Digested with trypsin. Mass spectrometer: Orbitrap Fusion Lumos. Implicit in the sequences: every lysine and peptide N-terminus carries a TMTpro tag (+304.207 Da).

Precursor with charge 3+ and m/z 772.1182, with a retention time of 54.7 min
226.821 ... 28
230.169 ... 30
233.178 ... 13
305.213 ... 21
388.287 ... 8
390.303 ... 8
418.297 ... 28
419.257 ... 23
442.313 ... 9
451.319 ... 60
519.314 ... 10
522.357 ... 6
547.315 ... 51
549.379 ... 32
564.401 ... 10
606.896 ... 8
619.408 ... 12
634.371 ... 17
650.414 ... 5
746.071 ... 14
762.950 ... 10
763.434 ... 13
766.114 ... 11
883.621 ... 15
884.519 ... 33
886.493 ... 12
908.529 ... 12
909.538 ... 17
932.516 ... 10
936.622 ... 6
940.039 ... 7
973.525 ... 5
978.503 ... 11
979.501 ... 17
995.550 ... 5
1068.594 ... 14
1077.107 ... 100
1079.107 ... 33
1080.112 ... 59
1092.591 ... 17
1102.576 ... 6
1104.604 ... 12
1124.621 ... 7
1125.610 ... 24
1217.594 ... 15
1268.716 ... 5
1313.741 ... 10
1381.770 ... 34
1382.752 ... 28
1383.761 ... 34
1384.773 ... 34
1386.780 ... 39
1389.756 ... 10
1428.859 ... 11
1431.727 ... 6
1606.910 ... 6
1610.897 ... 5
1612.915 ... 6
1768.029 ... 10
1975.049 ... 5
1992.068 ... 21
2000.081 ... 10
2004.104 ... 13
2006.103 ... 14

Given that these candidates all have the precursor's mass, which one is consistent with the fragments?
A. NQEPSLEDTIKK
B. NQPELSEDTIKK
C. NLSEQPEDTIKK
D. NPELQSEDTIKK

B, peptide NQPELSEDTIKK. Counting the matched b and y ions gives 14 for A, 16 for B, 11 for C and 13 for D.

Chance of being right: 99%
Ion assignments: y1 451.319; b2 547.315; y10²⁺ 884.519; y4²⁺ 549.379; b1 419.257; whole tag 305.213; b8 1217.594; y2 883.621; b5 886.493; precursor-H2O³⁺ 766.114; y7 1428.859; y10 1768.029; b11²⁺ 932.516; a2 519.314; y2²⁺ 442.313; y5²⁺ 606.896; y11-NH3²⁺ 940.039; b10 1431.727; b7 1102.576; b6 973.525